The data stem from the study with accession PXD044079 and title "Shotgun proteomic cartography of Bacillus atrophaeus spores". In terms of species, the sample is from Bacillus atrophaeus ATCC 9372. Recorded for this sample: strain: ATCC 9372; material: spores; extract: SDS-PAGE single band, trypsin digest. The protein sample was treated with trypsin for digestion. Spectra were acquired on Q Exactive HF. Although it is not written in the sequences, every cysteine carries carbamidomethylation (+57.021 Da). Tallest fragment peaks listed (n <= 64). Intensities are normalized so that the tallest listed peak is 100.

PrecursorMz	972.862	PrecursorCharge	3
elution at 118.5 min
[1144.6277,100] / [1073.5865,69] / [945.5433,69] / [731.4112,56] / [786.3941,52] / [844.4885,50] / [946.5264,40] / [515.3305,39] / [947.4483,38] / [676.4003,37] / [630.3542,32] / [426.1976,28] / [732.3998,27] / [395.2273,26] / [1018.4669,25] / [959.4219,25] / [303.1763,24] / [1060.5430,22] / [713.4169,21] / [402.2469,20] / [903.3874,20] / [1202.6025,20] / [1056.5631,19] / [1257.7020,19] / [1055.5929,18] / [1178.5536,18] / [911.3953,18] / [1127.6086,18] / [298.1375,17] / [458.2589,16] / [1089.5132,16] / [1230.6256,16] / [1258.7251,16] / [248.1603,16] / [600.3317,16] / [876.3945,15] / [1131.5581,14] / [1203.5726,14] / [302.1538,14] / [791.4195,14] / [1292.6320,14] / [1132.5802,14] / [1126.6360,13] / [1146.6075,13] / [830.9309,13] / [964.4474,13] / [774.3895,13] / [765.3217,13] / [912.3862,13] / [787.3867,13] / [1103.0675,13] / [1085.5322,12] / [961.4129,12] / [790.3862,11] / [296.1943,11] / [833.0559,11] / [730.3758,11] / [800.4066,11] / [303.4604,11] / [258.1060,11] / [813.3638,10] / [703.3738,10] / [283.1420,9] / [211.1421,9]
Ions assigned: y2 +QR 303.1763, y3 +V 402.2469, y4 +L 515.3305, y5 +D 630.3542, y6 +T 731.4112, y7 +I 844.4885, y8 +T 945.5433, y9 +Q 1073.5865, y10 +A 1144.6277, y11 +I 1257.7020, b5 458.2589, b8 +IAA 713.4169, y9-H2O 1055.5929, y9-NH3 1056.5631, y10-H2O 1126.6360, y10-NH3 1127.6086, b15-NH3^2+ 786.3941, int EQ 258.1060
Proposed peptide: GSSILIAAPYKEQTEAIAQTITDLVQR (prob. 0.90)
Mods: none
Formula: C128H214N34O43
Calculated mass: 2915.5604 Da
Intensity explained: 46%
Bonds covered: 12 of 26
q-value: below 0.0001
From protein: beta-N-acetylhexosaminidase (BATR1942_19470, A0ABM5M3L6)
Location: 452-478
Organism: Bacillus atrophaeus
Precursor neutral mass: 2915.564 Da
Order not shown by the fragments: G1-L5, I6-A8, P9-A16, Q26-R27